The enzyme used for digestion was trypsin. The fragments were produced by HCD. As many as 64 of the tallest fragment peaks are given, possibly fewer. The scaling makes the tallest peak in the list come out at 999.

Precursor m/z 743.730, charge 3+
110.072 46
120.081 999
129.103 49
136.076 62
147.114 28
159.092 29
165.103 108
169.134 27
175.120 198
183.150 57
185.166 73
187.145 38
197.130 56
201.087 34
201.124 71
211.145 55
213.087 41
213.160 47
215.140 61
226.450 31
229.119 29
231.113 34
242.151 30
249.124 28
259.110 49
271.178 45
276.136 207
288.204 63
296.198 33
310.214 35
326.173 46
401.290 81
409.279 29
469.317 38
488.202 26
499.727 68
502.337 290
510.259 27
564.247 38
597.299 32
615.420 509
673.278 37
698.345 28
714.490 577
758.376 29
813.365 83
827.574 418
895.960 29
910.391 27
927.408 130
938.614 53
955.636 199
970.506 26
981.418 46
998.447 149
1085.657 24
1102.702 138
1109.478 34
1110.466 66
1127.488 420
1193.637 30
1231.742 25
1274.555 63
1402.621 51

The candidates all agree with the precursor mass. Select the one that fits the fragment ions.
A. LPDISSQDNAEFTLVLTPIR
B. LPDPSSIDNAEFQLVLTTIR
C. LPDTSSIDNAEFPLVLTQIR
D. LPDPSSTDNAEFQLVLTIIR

It is D, LPDPSSTDNAEFQLVLTIIR. b and y ions that find a matching peak: 5 for A, 6 for B, 4 for C and 20 for D.

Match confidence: near certain
Interpreted peaks:
y1: 175.120
y2: 288.204
y3: 401.290
y4: 502.337
y5: 615.420
y6: 714.490
y7: 827.574
y8: 955.636
y9: 1102.702
y10: 1231.742
b2: 211.145
b3: 326.173
b5: 510.259
b7: 698.345
b8: 813.365
b9: 927.408
b10: 998.447
b11: 1127.488
b12: 1274.555
b13: 1402.621
y2-17: 271.178
y8-17: 938.614
y8-18^2+: 469.317
b9-17: 910.391
b10-17: 981.418
b11-18: 1109.478
b11-17: 1110.466
a2: 183.150
internal LV-28: 185.166
internal LT-28: 187.145
internal LT-18: 197.130
internal AE: 201.087
internal PD: 213.087
internal LV: 213.160
internal LT: 215.140
internal QL: 242.151
internal FQ: 276.136
internal PSSTD: 488.202
immonium F: 120.081